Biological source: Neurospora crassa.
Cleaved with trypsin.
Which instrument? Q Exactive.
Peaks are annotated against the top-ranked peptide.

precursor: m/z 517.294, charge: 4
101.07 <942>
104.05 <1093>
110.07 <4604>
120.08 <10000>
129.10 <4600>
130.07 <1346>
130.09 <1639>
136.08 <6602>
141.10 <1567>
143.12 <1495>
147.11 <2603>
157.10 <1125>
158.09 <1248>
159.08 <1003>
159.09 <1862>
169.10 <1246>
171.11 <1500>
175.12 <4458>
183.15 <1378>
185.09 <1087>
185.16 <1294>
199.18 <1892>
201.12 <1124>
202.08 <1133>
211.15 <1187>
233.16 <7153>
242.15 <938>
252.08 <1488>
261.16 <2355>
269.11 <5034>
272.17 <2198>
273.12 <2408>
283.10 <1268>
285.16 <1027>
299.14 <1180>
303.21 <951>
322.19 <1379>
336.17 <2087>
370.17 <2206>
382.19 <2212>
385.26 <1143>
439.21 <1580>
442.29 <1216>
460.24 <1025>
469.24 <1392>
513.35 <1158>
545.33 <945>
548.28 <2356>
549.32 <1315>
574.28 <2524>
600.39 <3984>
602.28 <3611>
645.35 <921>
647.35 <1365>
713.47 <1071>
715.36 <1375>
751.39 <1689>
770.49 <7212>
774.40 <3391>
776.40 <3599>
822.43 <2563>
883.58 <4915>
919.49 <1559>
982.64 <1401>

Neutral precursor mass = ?
The neutral mass is 2065.147 Da, from (m/z − 1.00728) × 4.

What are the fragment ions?
770.49 y7, 136.08 imm Y, 269.11 b2, 883.58 y8, 110.07 imm H, 175.12 y1, 600.39 y5, 602.28 b5, 574.28 a5, 273.12 int(SNA), 382.19 b3, 370.17 int(PSNA), 272.17 y2, 439.21 b4, 982.64 y9, 469.24 int(PSNAV), 715.36 b6, 158.09 y1-NH3, 442.29 y8++, 299.14 int(PSN), 513.35 y4, 385.26 y3, 104.05 imm M, 713.47 y6, 285.16 int(NAV)

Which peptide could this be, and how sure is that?
MHIGYIPSNAVIGISKLPR (very strong)